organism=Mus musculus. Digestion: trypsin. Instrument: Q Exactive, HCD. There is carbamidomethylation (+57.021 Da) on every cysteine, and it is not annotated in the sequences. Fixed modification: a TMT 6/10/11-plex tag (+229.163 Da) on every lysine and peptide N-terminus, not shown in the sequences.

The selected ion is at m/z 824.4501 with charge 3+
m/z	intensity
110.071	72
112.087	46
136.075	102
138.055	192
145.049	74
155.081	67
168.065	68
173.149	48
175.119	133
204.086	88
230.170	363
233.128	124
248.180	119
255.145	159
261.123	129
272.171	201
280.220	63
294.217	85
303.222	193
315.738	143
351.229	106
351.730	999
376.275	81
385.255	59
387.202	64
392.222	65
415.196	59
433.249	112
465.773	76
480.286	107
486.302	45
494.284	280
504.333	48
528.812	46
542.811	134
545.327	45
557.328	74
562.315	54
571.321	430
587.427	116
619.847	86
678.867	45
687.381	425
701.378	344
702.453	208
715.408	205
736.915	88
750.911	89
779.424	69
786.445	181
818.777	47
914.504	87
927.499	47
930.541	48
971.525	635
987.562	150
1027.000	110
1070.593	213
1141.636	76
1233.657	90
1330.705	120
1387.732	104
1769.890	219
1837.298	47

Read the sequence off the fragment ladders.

Precursor: m/z 824.4501; charge: 3+; neutral mass: 2470.328 Da.

Reading the y ions from the C-terminus, with water plus a proton (19.018) as the start:
y1 175.119: +156.101 = R
y2 272.171: +97.052 = P
y3 385.255: +113.084 = L/I
y4 486.302: +101.047 = T
y? 715.408: +229.106 = a gap that fits Q + T (order open)
y? 786.445: +71.037 = A
y? 914.504: +128.059 = Q
y? 971.525: +57.021 = G
y? 1070.593: +99.068 = V
y? 1233.657: +163.064 = Y
y? 1330.705: +97.048 = P
y? 1387.732: +57.027 = G
y? 1769.890: +382.158 = residues not identified by this step
Remaining mass between the last y ion and MH+: 701.45 = a gap that fits D + K(+229.16), after taking off the terminal +229.16 (order open)

The b-ion series, read from the N-terminus, with a start of 1.007 (one proton):
b1 587.427: +586.420 = K(+229.16) with the terminal +229.16
b2 702.453: +115.026 = a gap consistent with D
b? 930.541: +228.088 = a gap that fits M + P, or N + N (order open)
b? 987.562: +57.021 = G
b? 1141.636: +154.074 = a gap that fits G + P (order open)

From b 987.562, y 1387.732 and the neutral mass: 97.05 = P

Putting the steps together: K[115.026][228.088]GPGPYVGQA[229.106]TLPR. This is not a full sequence. Any L could be I.

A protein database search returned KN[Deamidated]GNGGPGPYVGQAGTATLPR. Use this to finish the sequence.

N[Deamidated] weighs 115.027, for the gap of 115.026.
GNG weighs 228.086, for the gap of 228.088.
GTA weighs 229.106, for the gap of 229.106.
Peptide mass: 2470.333 Da (calculated).

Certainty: 99%
Ion assignments: 351.730 b2++ | 971.525 y10 | 571.321 b8++ | 230.170 intact tag | 701.378 b10++ | 494.284 b6++ | 1769.890 y19 | 1070.593 y11 | 702.453 b2 | 715.408 y7 | 272.171 y2 | 786.445 y8 | 255.145 y2-NH3 | 987.562 b6 | 542.811 b7++ | 175.119 y1 | 261.123 int. PY | 233.128 int. PY-CO | 1330.705 y13 | 587.427 b1 | 1387.732 y14 | 136.075 imm(Y) | 1233.657 y12 | 750.911 b11++ | 914.504 y9 | 619.847 b9++ | 294.217 b1++ | 465.773 b5++ | 1141.636 b8 | 779.424 b12++ | 155.081 int. GP | 415.196 int. PGPY | 385.255 y3 | 562.315 b8-H2O++ | 930.541 b5 | 818.777 p-NH3+++ | 112.087 imm(R-NH3) | 486.302 y4